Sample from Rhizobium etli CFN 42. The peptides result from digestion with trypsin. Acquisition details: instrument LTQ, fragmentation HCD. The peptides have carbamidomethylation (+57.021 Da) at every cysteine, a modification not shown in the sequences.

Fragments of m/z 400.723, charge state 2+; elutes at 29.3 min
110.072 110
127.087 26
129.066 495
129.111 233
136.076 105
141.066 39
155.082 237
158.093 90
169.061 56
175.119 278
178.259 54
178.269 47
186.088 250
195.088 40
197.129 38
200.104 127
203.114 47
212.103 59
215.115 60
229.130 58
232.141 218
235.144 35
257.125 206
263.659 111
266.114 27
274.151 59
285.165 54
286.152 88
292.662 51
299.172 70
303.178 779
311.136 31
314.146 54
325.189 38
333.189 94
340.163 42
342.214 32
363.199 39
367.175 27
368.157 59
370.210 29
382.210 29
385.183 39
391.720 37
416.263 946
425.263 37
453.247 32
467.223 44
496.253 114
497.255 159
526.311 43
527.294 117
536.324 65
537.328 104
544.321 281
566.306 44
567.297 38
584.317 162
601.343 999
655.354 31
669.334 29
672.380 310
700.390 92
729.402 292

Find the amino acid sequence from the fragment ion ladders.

Precursor record: m/z 400.723 | charge 2+ | neutral mass 799.431 Da.

With water plus a proton (19.018) as the starting point, the y ladder from the C-terminus reads:
y1 175.119: +156.101 = R
y2 232.141: +57.022 = G
y3 303.178: +71.037 = A
y4 416.263: +113.085 = L/I
y5 544.321: +128.058 = Q
y6 601.343: +57.022 = G
y7 672.380: +71.037 = A
y8 729.402: +57.022 = G
The gap from the last y ion to the whole peptide (MH+) is 71.04, which corresponds to A

b ladder (N-terminus first), start = proton (1.007):
b(n) 129.066: +128.059 = a gap consistent with Q, or A + G
b(n) 200.104: +71.038 = A
b(n) 257.125: +57.021 = G
b(n) 385.183: +128.058 = Q

Peptide matched to the spectrum: AGAGQIAGR, computed mass 799.430 Da. These steps cannot tell L from I.

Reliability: confident, 99%
Peak assignments:
y(6): 601.343
y(4): 416.263
y(3): 303.178
b(2): 129.066
y(7): 672.380
y(8): 729.402
y(5): 544.321
y(1): 175.119
internal-GQ: 186.088
y(2): 232.141
b(4): 257.125
y(6)-NH3: 584.317
b(3): 200.104
y(5)-NH3: 527.294
y(1)-NH3: 158.093
y(3)-NH3: 286.152
internal-GQI: 299.172
y(2)-NH3: 215.115
b(5)-NH3: 368.157
a(4): 229.130
internal-GAGQ: 314.146
y(6)-NH3^2: 292.662
b(5): 385.183
precursor-H2O^2: 391.720
y(7)-NH3: 655.354
internal-AGQI: 370.210
b(5)-H2O: 367.175